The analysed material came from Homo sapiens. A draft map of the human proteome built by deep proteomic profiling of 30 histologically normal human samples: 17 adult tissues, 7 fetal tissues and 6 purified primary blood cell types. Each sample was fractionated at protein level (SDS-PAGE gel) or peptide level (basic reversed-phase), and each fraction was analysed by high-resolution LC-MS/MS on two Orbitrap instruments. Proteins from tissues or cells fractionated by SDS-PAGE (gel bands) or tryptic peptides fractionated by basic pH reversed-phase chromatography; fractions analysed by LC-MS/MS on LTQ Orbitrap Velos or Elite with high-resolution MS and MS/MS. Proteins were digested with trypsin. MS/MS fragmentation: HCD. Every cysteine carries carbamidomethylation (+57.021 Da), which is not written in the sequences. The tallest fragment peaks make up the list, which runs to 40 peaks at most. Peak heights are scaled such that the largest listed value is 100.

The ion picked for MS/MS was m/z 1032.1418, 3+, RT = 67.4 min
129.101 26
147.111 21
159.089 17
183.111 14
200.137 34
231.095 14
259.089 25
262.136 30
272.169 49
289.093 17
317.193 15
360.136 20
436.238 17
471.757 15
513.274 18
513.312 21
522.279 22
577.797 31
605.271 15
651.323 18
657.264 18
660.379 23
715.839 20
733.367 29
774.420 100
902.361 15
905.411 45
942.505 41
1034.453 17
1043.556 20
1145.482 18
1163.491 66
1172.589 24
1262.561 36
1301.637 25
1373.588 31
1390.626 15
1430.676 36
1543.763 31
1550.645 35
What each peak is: y1 +K 147.11, y2 +D 262.14, y5 +EDV 605.27, y6 +K 733.37, y8 +GD 905.41, y9 +E 1034.45, y10 +E 1163.49, y11 +V 1262.56, y12 +Q 1390.63, y13 +C 1550.65, y1-H2O 129.10, y10-H2O 1145.48, y12-NH3 1373.59, internal TEE 360.14, internal PATEEE 657.26
Best match: (+42.01)-KFPVFNPATEEELCQVEEGDKEDVDK (very likely)
Molecular formula: C134H204N32O50S; Mass error: -2.9 ppm; Intensity explained: 39%; Cleavages seen: 10 of 25